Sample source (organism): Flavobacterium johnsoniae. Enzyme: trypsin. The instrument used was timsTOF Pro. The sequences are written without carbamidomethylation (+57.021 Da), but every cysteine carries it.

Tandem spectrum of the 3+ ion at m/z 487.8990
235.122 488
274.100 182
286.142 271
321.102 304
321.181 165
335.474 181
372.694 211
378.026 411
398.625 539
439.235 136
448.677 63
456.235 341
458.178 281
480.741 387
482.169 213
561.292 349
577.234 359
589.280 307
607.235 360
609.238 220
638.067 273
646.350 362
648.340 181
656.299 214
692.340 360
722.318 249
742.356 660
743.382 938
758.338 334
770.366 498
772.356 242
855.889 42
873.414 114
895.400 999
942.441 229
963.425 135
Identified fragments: b6 (770.366), y6 (692.340), y5 (561.292), b5-H2O (589.280), y8 (942.441)
Proposed sequence: RHPESYMLDDAK (prob. 90%)
Mods: none; Formula: C62H96N18O21S; Calculated mass: 1460.6718 Da; Backbone bonds with an ion: 3 of 11; Observed mass: 1460.675 Da; Order taken from the database: R1-E4, S5-Y6, L8-K12